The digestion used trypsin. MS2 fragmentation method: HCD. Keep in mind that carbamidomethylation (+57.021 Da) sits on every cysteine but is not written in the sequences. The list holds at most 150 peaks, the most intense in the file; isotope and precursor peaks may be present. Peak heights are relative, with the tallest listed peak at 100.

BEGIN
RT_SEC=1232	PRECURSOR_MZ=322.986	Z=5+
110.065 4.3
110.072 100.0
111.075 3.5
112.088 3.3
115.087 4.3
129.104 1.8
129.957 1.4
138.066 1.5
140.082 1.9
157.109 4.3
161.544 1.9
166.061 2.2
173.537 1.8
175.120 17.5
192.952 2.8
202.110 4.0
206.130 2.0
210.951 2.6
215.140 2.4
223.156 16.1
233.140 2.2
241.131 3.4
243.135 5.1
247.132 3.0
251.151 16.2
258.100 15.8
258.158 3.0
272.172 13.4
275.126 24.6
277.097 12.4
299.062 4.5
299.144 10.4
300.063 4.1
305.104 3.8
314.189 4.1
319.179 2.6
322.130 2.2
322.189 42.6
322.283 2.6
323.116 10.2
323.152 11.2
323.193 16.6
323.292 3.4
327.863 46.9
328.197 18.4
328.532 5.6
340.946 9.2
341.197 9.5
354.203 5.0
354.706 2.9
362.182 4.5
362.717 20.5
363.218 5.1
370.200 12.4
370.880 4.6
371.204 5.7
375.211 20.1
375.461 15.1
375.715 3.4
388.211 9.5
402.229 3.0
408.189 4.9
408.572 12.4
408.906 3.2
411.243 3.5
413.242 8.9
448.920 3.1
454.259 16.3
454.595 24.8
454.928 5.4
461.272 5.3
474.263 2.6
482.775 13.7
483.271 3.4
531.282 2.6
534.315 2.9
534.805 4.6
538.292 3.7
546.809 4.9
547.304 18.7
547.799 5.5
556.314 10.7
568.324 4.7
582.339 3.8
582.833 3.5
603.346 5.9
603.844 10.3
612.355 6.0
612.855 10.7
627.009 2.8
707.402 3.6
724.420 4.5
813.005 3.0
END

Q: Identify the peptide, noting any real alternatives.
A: IHHLETRPAQRPR (prob. 99%)

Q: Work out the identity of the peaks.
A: 110.072 immonium H; 111.075 immonium H iso1; 112.088 immonium R-NH3; 157.109 y1-H2O; 175.120 y1; 206.130 y3-NH3^2+; 215.140 LE-CO internal; 223.156 a2; 233.140 b2-H2O; 243.135 LE internal; 247.132 HH-CO internal; 251.151 b2; 258.158 TR internal; 272.172 y2; 275.126 HH internal; 314.189 y5^2+; 327.863 y8^3+; 328.197 y8^3+ iso1; 328.532 y8^3+ iso2; 354.203 y6-NH3^2+; 354.706 y6-NH3^2+ iso1; 362.717 y6^2+; 363.218 y6^2+ iso1; 370.200 b3-H2O; 370.880 y9^3+; 371.204 b3-H2O iso1; 388.211 b3; 408.572 y10^3+; 408.906 y10^3+ iso1; 454.259 y11^3+; 454.595 y11^3+ iso1; 454.928 y11^3+ iso2; 482.775 y8-NH3^2+; 546.809 y9-H2O^2+; 547.304 y9-NH3^2+; 603.346 y10-H2O^2+; 603.844 y10-NH3^2+; 612.355 y10^2+; 707.402 y6-NH3; 724.420 y6

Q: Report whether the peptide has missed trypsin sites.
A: Count: 0.

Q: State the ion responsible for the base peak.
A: m/z 110.072 is assigned as immonium H, that is, the immonium ion of histidine.